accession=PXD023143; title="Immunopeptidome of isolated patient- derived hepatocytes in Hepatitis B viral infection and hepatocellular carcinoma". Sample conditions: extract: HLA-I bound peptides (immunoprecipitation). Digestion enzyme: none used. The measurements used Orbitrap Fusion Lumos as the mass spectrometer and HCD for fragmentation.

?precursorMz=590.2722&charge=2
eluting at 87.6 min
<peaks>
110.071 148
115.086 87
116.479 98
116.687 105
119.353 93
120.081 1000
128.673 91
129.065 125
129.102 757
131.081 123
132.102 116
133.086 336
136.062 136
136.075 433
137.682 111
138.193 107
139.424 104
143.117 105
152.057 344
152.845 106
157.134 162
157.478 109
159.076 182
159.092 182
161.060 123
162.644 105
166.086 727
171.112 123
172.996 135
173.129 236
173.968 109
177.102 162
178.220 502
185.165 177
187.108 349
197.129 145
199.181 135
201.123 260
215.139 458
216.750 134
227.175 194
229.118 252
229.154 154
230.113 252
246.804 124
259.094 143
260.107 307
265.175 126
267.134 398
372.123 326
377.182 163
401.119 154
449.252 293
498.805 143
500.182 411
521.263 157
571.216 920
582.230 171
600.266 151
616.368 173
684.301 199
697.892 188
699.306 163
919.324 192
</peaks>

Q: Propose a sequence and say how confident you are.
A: [-17.0265]-QEMQALTQTF
Confidence: very strong

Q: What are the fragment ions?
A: 120.081 imm F, 166.086 y1, 267.134 y2, 372.123 b3, 377.182 y3-H2O, 500.182 b4, 571.216 b5, 684.301 b6

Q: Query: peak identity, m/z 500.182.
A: m/z 500.182: b4, the first 4 residues (QEMQ), charge 1+.

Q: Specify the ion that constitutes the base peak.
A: The ion observed at m/z 120.081 is imm F. It represents the immonium ion of phenylalanine.

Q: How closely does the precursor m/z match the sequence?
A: The calculated value is m/z 590.2712, and the resulting error is +1.8 ppm.

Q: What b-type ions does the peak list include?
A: b3, b4, b5 and b6.